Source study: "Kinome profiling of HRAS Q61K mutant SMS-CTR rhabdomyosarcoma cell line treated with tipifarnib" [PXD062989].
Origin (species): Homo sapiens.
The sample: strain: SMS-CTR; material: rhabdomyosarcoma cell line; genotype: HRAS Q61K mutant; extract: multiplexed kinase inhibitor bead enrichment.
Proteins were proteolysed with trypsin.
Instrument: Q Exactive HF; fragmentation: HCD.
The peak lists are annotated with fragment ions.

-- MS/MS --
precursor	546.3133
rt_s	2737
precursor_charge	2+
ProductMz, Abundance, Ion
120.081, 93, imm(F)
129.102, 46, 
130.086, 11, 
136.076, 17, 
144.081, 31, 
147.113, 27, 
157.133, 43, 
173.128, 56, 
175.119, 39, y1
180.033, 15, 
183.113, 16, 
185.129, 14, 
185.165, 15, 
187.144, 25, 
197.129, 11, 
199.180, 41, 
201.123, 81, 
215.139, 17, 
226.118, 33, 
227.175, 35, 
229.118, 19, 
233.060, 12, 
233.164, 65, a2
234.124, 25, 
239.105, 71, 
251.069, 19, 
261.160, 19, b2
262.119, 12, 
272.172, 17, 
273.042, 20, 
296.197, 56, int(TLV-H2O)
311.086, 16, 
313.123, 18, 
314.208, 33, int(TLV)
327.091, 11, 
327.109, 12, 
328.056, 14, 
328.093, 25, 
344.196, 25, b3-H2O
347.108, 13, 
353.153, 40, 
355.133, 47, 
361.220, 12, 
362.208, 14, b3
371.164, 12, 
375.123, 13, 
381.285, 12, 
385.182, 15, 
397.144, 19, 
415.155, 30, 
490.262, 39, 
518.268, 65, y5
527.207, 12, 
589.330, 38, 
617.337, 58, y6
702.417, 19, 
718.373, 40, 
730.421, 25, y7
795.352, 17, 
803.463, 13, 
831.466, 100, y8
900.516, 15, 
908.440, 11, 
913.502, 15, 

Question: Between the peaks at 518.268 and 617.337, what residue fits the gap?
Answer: gap=99.069; residue=valine (V); residue mass=99.068

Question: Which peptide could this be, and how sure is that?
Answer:
1) FITLVGTQGR, probability 99%

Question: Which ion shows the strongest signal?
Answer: At m/z 831.466 the ion is y8, which denotes the last 8 residues (TLVGTQGR), charge 1+.

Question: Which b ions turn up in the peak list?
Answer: b2 and b3.

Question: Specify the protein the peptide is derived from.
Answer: Discoidin domain-containing receptor 2 (DDR2, Q16832), residues 96 to 105.

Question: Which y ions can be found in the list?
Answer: y1, y5, y6, y7 and y8.